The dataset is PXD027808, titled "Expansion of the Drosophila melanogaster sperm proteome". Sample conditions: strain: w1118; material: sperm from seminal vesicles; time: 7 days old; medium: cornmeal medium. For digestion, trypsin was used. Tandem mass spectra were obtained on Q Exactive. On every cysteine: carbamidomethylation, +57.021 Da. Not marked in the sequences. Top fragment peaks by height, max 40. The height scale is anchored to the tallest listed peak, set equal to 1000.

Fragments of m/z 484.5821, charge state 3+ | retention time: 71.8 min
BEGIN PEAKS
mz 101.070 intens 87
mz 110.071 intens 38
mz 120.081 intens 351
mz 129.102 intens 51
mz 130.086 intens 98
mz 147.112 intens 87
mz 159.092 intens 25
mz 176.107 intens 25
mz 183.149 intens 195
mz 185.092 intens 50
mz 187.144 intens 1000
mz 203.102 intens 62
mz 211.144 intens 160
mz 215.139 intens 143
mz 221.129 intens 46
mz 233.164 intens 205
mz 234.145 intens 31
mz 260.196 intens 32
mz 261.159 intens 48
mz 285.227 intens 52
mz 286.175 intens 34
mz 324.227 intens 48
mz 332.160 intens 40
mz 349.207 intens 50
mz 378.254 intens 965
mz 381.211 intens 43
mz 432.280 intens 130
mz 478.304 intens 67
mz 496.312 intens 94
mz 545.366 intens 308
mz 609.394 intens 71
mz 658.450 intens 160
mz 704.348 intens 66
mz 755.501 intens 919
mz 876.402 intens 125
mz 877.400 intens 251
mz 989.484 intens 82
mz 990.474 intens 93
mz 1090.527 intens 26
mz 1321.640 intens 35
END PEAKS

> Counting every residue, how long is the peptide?
Its length is 12 residues.

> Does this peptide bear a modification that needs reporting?
No.

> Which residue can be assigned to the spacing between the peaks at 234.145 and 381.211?
They sit 147.066 apart, and that matches phenylalanine (F) (residue mass 147.068).

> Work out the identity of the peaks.
y1 = 147.112, y2 = 234.145, y3 = 381.211, y5 = 704.348, y7 = 876.402, y8 = 989.484, y9 = 1090.527, b2 = 261.159, y1-H2O = 129.102, y1-NH3 = 130.086, a2 = 233.164, immonium H = 110.071, immonium F = 120.081, immonium W = 159.092

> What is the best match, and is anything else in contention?
IFTTIGDWHFSK 0.99
Another precursor seems to contribute: TLPLITALK, charge 2, m/z 485.32; its peaks: b2 = 215.139, y2 = 260.196, y4 = 432.280, y5 = 545.366, y6 = 658.450, y7 = 755.501